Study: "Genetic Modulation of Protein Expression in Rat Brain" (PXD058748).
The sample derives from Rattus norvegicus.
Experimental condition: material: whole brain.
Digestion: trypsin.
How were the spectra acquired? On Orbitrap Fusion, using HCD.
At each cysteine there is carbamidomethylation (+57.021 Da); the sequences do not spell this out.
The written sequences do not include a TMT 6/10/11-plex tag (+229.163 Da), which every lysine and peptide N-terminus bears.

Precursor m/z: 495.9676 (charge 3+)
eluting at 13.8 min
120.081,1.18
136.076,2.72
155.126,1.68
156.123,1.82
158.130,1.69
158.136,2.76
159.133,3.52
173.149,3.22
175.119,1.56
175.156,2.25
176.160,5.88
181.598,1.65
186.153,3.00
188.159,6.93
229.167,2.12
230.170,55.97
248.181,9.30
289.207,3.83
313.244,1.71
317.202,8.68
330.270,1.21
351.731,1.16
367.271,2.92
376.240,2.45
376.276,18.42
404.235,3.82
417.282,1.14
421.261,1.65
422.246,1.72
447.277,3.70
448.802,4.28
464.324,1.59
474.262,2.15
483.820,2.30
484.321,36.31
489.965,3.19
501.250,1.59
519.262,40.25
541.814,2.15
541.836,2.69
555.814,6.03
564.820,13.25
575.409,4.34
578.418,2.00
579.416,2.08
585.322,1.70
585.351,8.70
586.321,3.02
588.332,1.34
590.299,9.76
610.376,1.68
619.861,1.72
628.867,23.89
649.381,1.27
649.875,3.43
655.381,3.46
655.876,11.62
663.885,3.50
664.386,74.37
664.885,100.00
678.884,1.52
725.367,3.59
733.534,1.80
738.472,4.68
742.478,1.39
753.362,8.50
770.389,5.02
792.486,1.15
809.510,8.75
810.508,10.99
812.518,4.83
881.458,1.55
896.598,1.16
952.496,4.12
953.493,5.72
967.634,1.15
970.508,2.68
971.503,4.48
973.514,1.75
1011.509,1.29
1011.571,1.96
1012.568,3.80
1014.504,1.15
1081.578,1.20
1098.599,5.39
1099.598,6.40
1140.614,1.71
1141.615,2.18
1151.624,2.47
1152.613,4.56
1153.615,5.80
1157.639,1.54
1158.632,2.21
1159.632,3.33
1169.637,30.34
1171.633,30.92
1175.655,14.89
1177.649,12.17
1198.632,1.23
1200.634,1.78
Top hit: SSDAYKK (prob. 0.99)
Explained intensity: 31% | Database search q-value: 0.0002 | Protein: Synaptosomal-associated protein 25 (Snap25, P60881) | Protein positions: 97-103 | Observed mass: 1484.881 Da
Peak identities:
376.276 y1 +K
733.534 y2 +K
367.271 y2(2+)
896.598 y3 +Y
448.802 y3(2+)
967.634 y4 +A
484.321 y4(2+)
541.836 y5(2+) +D
585.351 y6(2+) +S
317.202 b1 +S
404.235 b2 +S
519.262 b3 +D
590.299 b4 +A
753.362 b5 +Y
555.814 b6(2+) +K
501.250 b3-H2O
289.207 a1
376.240 a2
725.367 a5
489.965 precursor-H2O(3+)
136.076 Y immonium
230.170 intact tag